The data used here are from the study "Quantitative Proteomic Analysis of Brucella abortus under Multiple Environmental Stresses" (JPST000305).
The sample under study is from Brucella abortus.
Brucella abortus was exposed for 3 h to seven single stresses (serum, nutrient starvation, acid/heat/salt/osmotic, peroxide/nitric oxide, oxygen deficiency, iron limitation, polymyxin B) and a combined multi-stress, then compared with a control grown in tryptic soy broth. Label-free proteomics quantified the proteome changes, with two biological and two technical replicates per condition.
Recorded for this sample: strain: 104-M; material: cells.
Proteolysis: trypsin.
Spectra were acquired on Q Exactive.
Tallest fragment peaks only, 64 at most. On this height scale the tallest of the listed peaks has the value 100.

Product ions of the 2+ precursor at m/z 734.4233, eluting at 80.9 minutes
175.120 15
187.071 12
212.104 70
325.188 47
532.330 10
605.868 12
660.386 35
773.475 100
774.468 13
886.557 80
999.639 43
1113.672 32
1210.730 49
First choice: EGAPNLLLQMLLR (high)
Mods: none
Calculated mass: 1466.8279 Da
Share of listed intensity explained: 97%
Cleavages seen: 9 of 12
From protein: Pyruvate carboxylase (pyc, Q57BA2)
Species: Brucella abortus
Measured neutral mass: 1466.832 Da
Order taken from the database: E1-G2, M10-L12
What each peak is:
y1	175.120
b2	187.071
internal PN	212.104
internal PNL	325.188
y4	532.330
y10++	605.868
y5	660.386
y6	773.475
y7	886.557
y8	999.639
y9	1113.672
y10	1210.730